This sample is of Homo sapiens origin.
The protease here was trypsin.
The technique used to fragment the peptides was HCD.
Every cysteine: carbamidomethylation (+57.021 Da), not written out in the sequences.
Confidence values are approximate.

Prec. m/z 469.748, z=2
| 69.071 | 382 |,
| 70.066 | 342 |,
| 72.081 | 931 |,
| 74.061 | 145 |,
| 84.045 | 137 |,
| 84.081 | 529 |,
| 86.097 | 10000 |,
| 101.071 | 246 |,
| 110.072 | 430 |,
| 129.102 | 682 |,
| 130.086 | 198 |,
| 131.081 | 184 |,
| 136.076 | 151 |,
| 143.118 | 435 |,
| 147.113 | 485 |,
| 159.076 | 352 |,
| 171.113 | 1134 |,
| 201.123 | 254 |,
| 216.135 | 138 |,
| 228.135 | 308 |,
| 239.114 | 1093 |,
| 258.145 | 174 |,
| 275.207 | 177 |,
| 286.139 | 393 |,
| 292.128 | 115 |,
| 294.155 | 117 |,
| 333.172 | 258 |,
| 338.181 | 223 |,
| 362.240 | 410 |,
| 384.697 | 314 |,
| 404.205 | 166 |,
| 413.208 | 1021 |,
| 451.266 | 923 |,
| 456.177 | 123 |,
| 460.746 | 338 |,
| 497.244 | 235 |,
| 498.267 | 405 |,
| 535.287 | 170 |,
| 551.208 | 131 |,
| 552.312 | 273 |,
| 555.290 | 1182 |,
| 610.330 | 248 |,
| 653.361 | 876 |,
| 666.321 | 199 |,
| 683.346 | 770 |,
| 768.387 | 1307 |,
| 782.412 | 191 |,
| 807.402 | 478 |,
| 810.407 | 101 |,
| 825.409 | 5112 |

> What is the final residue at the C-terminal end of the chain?
K = lysine.

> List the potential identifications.
IGDTW(kyn)SKK (90%)

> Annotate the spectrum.
74.06 imm T | 84.08 imm K-NH3 | 86.10 imm L/I | 129.10 y1-H2O | 130.09 y1-NH3 | 143.12 a2 | 147.11 y1 | 171.11 b2 | 216.14 SK internal | 258.15 a3 | 275.21 y2 | 286.14 b3 | 292.13 TW(kyn) internal | 362.24 y3 | 384.70 y6++ | 404.21 y7-H2O++ | 413.21 y7++ | 460.75 precursor-H2O++ | 535.29 y4-NH3 | 552.31 y4 | 653.36 y5 | 768.39 y6 | 807.40 y7-H2O | 825.41 y7